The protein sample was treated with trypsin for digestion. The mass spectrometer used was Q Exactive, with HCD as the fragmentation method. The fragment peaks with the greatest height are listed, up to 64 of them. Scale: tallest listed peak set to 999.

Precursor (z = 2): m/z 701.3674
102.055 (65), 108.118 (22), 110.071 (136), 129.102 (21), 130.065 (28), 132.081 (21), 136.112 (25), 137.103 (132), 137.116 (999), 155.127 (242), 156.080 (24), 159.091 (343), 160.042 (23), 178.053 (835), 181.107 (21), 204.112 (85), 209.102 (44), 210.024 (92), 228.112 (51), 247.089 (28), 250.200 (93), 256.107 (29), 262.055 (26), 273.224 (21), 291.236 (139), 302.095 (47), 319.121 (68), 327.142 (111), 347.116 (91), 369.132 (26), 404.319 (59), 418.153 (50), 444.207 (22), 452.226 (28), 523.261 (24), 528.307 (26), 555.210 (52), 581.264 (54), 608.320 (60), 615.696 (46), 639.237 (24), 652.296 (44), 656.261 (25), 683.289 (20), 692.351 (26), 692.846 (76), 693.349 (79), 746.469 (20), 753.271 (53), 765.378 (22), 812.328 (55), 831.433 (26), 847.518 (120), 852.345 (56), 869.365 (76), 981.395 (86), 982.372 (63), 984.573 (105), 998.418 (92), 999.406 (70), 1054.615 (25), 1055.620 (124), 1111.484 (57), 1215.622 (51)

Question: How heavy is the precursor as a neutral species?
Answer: Using (m/z − 1.00728) × 2, the mass is 1400.720 Da.

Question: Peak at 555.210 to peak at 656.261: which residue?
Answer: They sit 101.051 apart, and that matches threonine (T) (residue mass 101.048).

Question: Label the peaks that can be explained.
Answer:
102.06: imm E
110.07: imm H
137.12: y1-H2O
155.13: y1
159.09: imm W
273.22: y2-H2O
291.24: y2
319.12: a2
347.12: b2
369.13: internal-C[+57.0215]AH
404.32: y3
418.15: b3
444.21: internal-TNVE
452.23: internal-HTNV
528.31: y9^2
555.21: b4
608.32: y10^2
656.26: b5
692.35: precursor-H2O^2
692.85: precursor-NH3^2
693.35: precursor-NH3^2+i
746.47: y6
753.27: b6-NH3
847.52: y7
852.35: b7-NH3
869.37: b7
981.40: b8-NH3
984.57: y8
998.42: b8
1055.62: y9
1111.48: b9

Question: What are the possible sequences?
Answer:
1) WC[+57.0215]AHTNVELK[+8.0142]K[+8.0142] (confidence 0.99)

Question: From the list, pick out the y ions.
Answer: y1, y2, y3, y6, y7, y8, y9 and y10.